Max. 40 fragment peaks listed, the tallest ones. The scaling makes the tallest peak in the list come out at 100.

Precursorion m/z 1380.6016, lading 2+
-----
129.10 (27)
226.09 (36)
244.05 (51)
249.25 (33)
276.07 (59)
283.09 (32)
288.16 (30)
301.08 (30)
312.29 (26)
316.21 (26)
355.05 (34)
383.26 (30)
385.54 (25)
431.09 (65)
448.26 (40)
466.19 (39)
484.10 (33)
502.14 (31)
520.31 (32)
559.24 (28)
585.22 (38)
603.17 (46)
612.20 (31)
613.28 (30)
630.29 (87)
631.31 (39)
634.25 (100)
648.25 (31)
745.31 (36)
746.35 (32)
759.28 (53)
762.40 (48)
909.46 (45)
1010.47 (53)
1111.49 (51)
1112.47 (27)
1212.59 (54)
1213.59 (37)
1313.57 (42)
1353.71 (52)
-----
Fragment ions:
y1-H2O	129.10
a2	249.25
y2	276.07
b3-H2O	316.21
b4-H2O	431.09
y4	520.31
b5-H2O	559.24
b6-H2O	630.29
b6-H2O iso1	631.31
y5	634.25
b6	648.25
b7-H2O	759.28
y6	762.40
y7	909.46
y8	1010.47
y9	1111.49
y9 iso1	1112.47
y10	1212.59
y10 iso1	1213.59
y11	1313.57
Call: EFGDQAEAAQDATLTTTTFQNEDEK
Estimated probability: 90%
PTMs: none; Formula: C115H174N30O49; Calculated mass: 2759.2046 Da; Matched intensity: 57%; Bond coverage: 10 of 24; Source protein: Condensin complex subunit 3 (NCAPG, Q9BPX3); Protein positions: 900-924; Species: Homo sapiens; Observed mass: 2759.189 Da; Stretches of unproven order: E1-A6, E7-L14, E22-D23, E24-K25

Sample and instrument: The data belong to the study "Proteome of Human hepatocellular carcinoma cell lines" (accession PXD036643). This sample is of Homo sapiens origin. Sample conditions: run type: fraction series; strain: HCCLM3; material: cultured cells; health: hepatocellular carcinoma; medium: DMEM with 10% fetal bovine serum; extract: whole-cell lysate tryptic peptides, high-pH reversed-phase fractionated; fraction: 1. Peptides were generated by digestion with trypsin. Spectra from Q Exactive HF, fragmentation method HCD. MS2 resolution: low (0.5 m/z tolerance).